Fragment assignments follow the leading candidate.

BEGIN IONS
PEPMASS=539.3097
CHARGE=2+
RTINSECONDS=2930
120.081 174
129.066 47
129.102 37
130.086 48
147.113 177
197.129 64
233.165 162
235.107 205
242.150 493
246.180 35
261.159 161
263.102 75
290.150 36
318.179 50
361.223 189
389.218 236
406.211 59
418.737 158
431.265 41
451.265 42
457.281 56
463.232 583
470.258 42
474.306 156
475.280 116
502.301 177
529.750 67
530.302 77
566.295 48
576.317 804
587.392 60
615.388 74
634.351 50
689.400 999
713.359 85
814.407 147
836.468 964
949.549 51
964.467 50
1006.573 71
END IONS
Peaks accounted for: 147.11 -> y1, 246.18 -> y2, 406.21 -> y3, 463.23 -> y4, 576.32 -> y5, 689.40 -> y6, 836.47 -> y7, 418.74 -> y7^2, 949.55 -> y8, 475.28 -> y8^2, 1006.57 -> y9, 129.07 -> b2, 242.15 -> b3, 389.22 -> b4, 502.30 -> b5, 615.39 -> b6, 129.10 -> y1-H2O, 130.09 -> y1-NH3, 361.22 -> a4, 474.31 -> a5, 587.39 -> a6, 530.30 -> parent-H2O^2, 233.17 -> int. LF-CO, 261.16 -> int. LF, 318.18 -> int. GLF, 431.27 -> int. GLFL, 120.08 -> immonium F
Best candidate: AGLFLLGC(cam)VK, probability 0.99
Mods: carbamidomethylation on C8; Explained intensity: 87%; Bonds covered: 9 of 9; Neutral mass: 1076.605 Da

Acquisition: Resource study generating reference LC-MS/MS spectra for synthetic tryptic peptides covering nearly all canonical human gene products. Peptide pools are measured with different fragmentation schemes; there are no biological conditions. Sample conditions: run type: standard. Fragmented by HCD. Material: synthetic peptides.